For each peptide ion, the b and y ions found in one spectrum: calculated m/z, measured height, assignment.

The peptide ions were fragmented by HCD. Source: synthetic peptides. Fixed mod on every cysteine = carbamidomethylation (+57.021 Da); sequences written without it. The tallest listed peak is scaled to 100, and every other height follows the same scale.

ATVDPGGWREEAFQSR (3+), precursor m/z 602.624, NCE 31
173.0921 9 <b2>,
175.1190 1 <y1>,
262.1510 1 <y2>,
272.1605 1 <b3>,
369.1825 1 <y6^2>,
387.1874 2 <b4>,
390.2096 1 <y3>,
511.7543 1 <y8^2>,
537.2780 1 <y4>,
604.7940 1 <y9^2>,
608.3151 1 <y5>,
633.3047 1 <y10^2>,
661.8154 6 <y11^2>,
710.3419 100 <y12^2>,
737.3577 1 <y6>,
767.8553 15 <y13^2>,
772.8600 1 <b14^2>,
817.3895 11 <y14^2>,
866.4003 1 <y7>,
867.9133 2 <y15^2>

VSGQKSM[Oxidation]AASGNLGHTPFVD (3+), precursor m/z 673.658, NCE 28
134.0448 18 <y1>,
187.1077 15 <b2>,
233.1132 27 <y2>,
244.1292 1 <b3>,
367.6787 3 <b7^2>,
372.1878 6 <b4>,
380.1816 1 <y3>,
403.1973 9 <b8^2>,
438.7158 9 <b9^2>,
477.2344 7 <y4>,
482.2318 5 <b10^2>,
500.2484 2 <y9^2>,
510.7426 2 <b11^2>,
567.7640 6 <b12^2>,
578.2820 3 <y5>,
624.3061 8 <b13^2>,
721.3463 5 <b15^2>,
734.3502 2 <b7>,
771.8701 25 <b16^2>,
772.3624 23 <y7>,
805.3873 6 <b8>,
820.3965 3 <b17^2>,
824.3934 4 <y16^2>,
876.4244 8 <b9>,
893.9307 100 <b18^2>,
916.9334 5 <y18^2>,
943.4649 11 <b19^2>,
960.4495 7 <y19^2>,
963.4564 2 <b10>,
999.4894 2 <y9>,
1056.5109 3 <y10>,
1134.5208 2 <b12>,
1143.5430 8 <y11>

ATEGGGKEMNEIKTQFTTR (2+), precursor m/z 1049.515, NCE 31
173.0921 16 <b2>,
175.1190 31 <y1>,
276.1666 10 <y2>,
377.2143 27 <y3>,
524.2827 36 <y4>,
601.2940 25 <b7>,
652.3413 35 <y5>,
730.3366 50 <b8>,
753.3890 85 <y6>,
813.4194 23 <y13^2>,
841.9302 30 <y14^2>,
861.3771 20 <b9>,
870.4409 19 <y15^2>,
881.4839 100 <y7>,
898.9516 97 <y16^2>,
962.4595 9 <b18^2>,
963.4729 40 <y17^2>,
975.4200 14 <b10>,
994.5680 68 <y8>,
1013.9968 14 <y18^2>,
1104.4626 18 <b11>,
1123.6106 33 <y9>,
1217.5466 16 <b12>,
1237.6536 65 <y10>,
1368.6940 75 <y11>,
1497.7366 87 <y12>,
1574.7479 12 <b15>

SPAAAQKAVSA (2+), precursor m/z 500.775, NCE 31
177.0870 100 <y2>,
185.0921 90 <b2>,
238.1474 2 <y5^2>,
256.1292 89 <b3>,
276.1554 6 <y3>,
327.1663 44 <b4>,
327.6821 5 <b7^2>,
337.6952 2 <y7^2>,
347.1925 1 <y4>,
363.2007 21 <b8^2>,
398.2034 21 <b5>,
412.7349 12 <b9^2>,
456.2509 8 <b10^2>,
457.2587 68 <y10^2>,
475.2875 30 <y5>,
526.2620 15 <b6>,
603.3461 23 <y6>,
654.3569 14 <b7>,
674.3832 52 <y7>,
725.3940 55 <b8>,
745.4203 48 <y8>,
816.4574 52 <y9>,
824.4625 46 <b9>,
911.4945 3 <b10>,
913.5101 2 <y10>

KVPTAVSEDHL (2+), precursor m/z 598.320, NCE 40
132.1019 3 <y1>,
228.1707 24 <b2>,
269.1608 100 <y2>,
384.1878 45 <y3>,
484.7378 20 <y9^2>,
513.2303 18 <y4>,
600.2624 80 <y5>,
699.3308 37 <y6>,
770.3679 53 <y7>,
871.4156 55 <y8>,
927.4782 3 <b9>,
968.4683 58 <y9>,
1067.5367 3 <y10>

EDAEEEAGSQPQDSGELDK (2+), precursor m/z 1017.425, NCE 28
245.0768 4 <b2>,
262.1397 8 <y2>,
316.1139 11 <b3>,
375.2238 8 <y3>,
445.1565 11 <b4>,
561.2878 9 <y5>,
574.1991 11 <b5>,
648.3199 12 <y6>,
703.2417 13 <b6>,
763.3469 12 <y7>,
774.2788 11 <b7>,
831.3003 9 <b8>,
918.3323 7 <b9>,
988.4582 100 <y9>,
1046.3909 10 <b10>,
1116.5167 10 <y10>,
1203.5488 9 <y11>,
1260.5702 40 <y12>,
1331.6074 23 <y13>,
1460.6499 12 <y14>

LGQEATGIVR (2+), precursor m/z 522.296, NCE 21
171.1128 12 <b2>,
175.1190 15 <y1>,
274.1874 24 <y2>,
299.1714 50 <b3>,
308.6925 1 <y6^2>,
387.2714 7 <y3>,
437.2431 100 <y8^2>,
444.2929 54 <y4>,
465.7538 23 <y9^2>,
499.2511 31 <b5>,
545.3406 87 <y5>,
600.2988 14 <b6>,
616.3777 88 <y6>,
657.3203 3 <b7>,
745.4203 92 <y7>,
770.4043 8 <b8>,
869.4727 6 <b9>,
873.4789 9 <y8>,
930.5003 38 <y9>

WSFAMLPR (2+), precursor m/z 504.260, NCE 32
175.1190 22 <y1>,
272.1717 24 <y2>,
274.1186 20 <b2>,
385.2558 24 <y3>,
516.2963 30 <y4>,
587.3334 100 <y5>,
734.4018 62 <y6>,
821.4338 96 <y7>

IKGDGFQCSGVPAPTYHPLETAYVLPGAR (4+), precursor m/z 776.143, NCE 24
175.1190 1 <y1>,
200.6188 2 <y4^2>,
242.1863 1 <b2>,
257.1608 1 <y5^2>,
388.2267 1 <y7^2>,
400.2303 17 <y4>,
414.2347 1 <b4>,
513.3143 10 <y5>,
525.7373 6 <b10^2>,
575.2715 13 <b11^2>,
595.6492 1 <y16^3>,
612.3828 6 <y6>,
618.3246 2 <b6>,
638.3052 1 <b18^3>,
643.8588 3 <y12^2>,
651.6791 33 <y18^3>,
659.3165 3 <b13^2>,
746.3832 4 <b7>,
758.3666 2 <b15^2>,
775.4461 7 <y7>,
892.9702 32 <y16^2>,
928.4887 5 <y17^2>,
947.5309 2 <y9>,
977.0151 100 <y18^2>,
1050.4673 13 <b10>,
1149.5358 24 <b11>,
1178.5913 2 <y22^2>,
1246.5885 3 <b12>,
1286.7103 7 <y12>

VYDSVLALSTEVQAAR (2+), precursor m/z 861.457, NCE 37
175.1190 41 <y1>,
263.1390 19 <b2>,
378.1660 19 <b3>,
445.2518 8 <y4>,
465.1980 15 <b4>,
544.3202 21 <y5>,
673.3628 7 <y6>,
774.4105 19 <y7>,
861.4424 100 <y8>,
974.5266 53 <y9>,
1045.5636 70 <y10>,
1158.6477 66 <y11>,
1257.7162 12 <y12>,
1344.7482 12 <y13>,
1459.7751 5 <y14>

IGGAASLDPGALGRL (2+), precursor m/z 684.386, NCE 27
132.1019 1 <y1>,
171.1128 4 <b2>,
228.1343 16 <b3>,
288.2030 1 <y2>,
299.1714 17 <b4>,
342.2136 18 <y7^2>,
345.2245 12 <y3>,
370.2085 13 <b5>,
399.7271 1 <y8^2>,
456.2691 1 <y9^2>,
457.2405 9 <b6>,
458.3085 9 <y4>,
499.7851 1 <y10^2>,
529.3456 2 <y5>,
535.3036 2 <y11^2>,
570.3246 6 <b7>,
570.8222 1 <y12^2>,
586.3671 3 <y6>,
599.3329 1 <y13^2>,
618.8384 3 <b14^2>,
627.8437 3 <y14^2>,
683.4199 100 <y7>,
685.3515 14 <b8>,
782.4043 1 <b9>,
798.4468 26 <y8>,
839.4258 1 <b10>,
910.4629 1 <b11>,
911.5309 13 <y9>,
998.5629 25 <y10>,
1023.5469 1 <b12>,
1069.6000 15 <y11>,
1080.5684 1 <b13>,
1140.6372 1 <y12>,
1197.6586 2 <y13>,
1236.6696 1 <b14>,
1254.6801 4 <y14>

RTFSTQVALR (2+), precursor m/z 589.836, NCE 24
175.1190 100 <y1>,
410.7192 18 <b7^2>,
446.2378 18 <b8^2>,
721.3628 15 <b6>,
820.4312 32 <b7>,
891.4683 35 <b8>,
921.5153 13 <y8>,
1004.5524 62 <b9>,
1022.5629 57 <y9>